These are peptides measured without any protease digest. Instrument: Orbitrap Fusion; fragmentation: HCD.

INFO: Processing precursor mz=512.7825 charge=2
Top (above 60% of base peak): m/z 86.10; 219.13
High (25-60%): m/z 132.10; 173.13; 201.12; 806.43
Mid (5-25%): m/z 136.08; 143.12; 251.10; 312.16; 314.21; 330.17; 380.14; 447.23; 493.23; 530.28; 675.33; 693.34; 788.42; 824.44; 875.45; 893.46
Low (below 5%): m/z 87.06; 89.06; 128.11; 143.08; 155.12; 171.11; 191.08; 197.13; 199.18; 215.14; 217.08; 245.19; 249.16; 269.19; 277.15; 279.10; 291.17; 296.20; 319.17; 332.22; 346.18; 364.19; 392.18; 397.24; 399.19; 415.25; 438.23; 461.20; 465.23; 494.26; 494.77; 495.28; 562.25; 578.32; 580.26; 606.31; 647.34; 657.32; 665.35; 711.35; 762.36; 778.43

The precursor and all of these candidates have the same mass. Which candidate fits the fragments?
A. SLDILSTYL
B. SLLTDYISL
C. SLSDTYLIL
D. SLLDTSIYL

Select B (SLLTDYISL).

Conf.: secure, 99%
Peak annotations:
mz,ion
86.10,imm(L/I)
132.10,y1
136.08,imm(Y)
173.13,a2
197.13,LT-H2O internal
201.12,b2
215.14,LT internal
217.08,TD internal
219.13,y2
249.16,YI-CO internal
251.10,DY-CO internal
277.15,YI internal
279.10,DY internal
296.20,b3-H2O
312.16,LTD-H2O internal
314.21,b3
330.17,LTD internal
332.22,y3
346.18,YIS-H2O internal
364.19,YIS internal
380.14,TDY internal
392.18,DYI internal
397.24,b4-H2O
415.25,b4
493.23,LTDY internal
495.28,y4
530.28,b5
665.35,a6
675.33,b6-H2O
693.34,b6
711.35,y6
778.43,a7
788.42,b7-H2O
806.43,b7
824.44,y7
875.45,b8-H2O
893.46,b8